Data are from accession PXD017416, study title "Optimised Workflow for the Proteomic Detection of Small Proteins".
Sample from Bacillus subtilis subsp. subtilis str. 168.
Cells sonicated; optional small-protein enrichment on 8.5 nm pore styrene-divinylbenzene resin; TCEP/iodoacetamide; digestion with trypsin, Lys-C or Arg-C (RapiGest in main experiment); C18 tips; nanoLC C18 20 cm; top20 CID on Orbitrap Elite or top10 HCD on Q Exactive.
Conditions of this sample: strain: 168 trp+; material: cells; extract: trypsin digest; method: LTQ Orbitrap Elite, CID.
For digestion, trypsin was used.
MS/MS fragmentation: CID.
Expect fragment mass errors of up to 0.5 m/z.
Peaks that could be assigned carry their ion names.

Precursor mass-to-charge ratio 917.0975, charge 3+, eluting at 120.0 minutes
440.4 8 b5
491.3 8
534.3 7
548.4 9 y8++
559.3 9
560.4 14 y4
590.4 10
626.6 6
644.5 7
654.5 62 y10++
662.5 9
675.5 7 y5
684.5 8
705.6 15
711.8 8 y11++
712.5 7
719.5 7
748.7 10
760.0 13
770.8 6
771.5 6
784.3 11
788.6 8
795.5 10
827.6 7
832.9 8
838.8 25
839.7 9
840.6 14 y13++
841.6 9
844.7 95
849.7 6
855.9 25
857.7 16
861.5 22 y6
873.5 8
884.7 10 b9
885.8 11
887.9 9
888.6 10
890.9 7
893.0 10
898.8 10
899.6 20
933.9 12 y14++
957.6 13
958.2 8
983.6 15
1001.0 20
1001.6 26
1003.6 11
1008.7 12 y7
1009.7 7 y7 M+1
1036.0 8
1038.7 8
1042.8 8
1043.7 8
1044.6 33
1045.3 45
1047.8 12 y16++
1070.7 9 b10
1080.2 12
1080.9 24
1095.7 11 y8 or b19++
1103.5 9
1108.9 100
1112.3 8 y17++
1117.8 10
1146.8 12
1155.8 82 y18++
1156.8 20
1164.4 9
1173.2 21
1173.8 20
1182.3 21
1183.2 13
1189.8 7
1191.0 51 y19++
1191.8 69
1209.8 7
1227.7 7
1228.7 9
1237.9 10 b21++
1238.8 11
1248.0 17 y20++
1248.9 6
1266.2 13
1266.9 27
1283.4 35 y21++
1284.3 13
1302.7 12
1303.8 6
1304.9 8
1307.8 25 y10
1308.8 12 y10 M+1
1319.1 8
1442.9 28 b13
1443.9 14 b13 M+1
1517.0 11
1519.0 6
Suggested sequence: LAALASEEVWKEDPDSFWDFHEK, 0.99
Modifications: none | Formula: C127H177N29O40 | Calculated mass: 2748.2708 Da | Error: -0.0 ppm | Bond coverage: 16 of 22 | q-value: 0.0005 | Protein: Disulfide bond formation protein D (bdbD, O32218) | Order not shown by the fragments: L1-A2, E8-V9, K11-E12, P14-D15, F20-H21, E22-K23